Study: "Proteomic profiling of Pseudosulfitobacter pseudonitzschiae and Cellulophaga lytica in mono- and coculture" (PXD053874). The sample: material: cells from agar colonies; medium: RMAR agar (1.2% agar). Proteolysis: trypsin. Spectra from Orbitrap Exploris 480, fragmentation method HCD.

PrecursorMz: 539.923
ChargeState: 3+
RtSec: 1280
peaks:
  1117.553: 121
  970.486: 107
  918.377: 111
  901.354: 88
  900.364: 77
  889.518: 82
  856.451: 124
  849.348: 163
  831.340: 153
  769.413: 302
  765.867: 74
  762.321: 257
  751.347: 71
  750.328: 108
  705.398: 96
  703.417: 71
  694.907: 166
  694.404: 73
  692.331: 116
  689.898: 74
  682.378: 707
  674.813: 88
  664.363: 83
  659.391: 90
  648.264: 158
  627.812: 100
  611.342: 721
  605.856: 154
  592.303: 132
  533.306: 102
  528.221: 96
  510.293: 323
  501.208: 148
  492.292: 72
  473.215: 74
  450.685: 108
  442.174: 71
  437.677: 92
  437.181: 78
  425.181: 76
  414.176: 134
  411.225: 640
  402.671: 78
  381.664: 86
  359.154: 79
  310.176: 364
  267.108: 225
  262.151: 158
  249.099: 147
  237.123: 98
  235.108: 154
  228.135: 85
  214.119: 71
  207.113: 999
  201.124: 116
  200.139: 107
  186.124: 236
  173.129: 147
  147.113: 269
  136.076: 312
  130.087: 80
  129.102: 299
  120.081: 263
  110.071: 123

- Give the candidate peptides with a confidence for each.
  1. SFEHFNSSATVTYK 99%

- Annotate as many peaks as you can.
  147.113 (y1) | 310.176 (y2) | 411.225 (y3) | 510.293 (y4) | 611.342 (y5) | 682.378 (y6) | 769.413 (y7) | 970.486 (y9) | 1117.553 (y10) | 627.812 (y11(2+)) | 692.331 (y12(2+)) | 765.867 (y13(2+)) | 235.108 (b2) | 501.208 (b4) | 762.321 (b6) | 381.664 (b6(2+)) | 849.348 (b7) | 425.181 (b7(2+)) | 129.102 (y1-H2O) | 130.087 (y1-NH3) | 664.363 (y6-H2O) | 831.340 (b7-H2O) | 918.377 (b8-H2O) | 207.113 (a2) | 473.215 (a4) | 173.129 (TV-CO internal) | 201.124 (TV internal) | 249.099 (EH-H2O internal) | 267.108 (EH internal) | 414.176 (FEH internal) | 528.221 (EHFN internal) | 110.071 (imm H) | 120.081 (imm F) | 136.076 (imm Y)